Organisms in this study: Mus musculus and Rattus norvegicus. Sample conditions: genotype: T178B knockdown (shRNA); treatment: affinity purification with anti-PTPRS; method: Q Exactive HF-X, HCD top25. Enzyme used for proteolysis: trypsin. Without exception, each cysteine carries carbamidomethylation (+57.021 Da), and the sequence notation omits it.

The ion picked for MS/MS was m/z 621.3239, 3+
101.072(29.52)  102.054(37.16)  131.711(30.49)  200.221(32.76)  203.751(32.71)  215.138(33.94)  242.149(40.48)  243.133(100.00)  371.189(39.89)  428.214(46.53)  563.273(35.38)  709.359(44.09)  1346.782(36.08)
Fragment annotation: 709.359 (y6), 243.133 (b2), 371.189 (b3), 428.214 (b4), 102.054 (a1), 215.138 (a2), 242.149 (internal LQ), 101.072 (Q immonium)
Sequences that fit:
* [Formyl]-TLQGLEIELQSQLSM[Oxidation]K - 0.20
* [Formyl]-TIQGLEIELQSQLSM[Oxidation]K - 0.20
Measured neutral mass: 1860.950 Da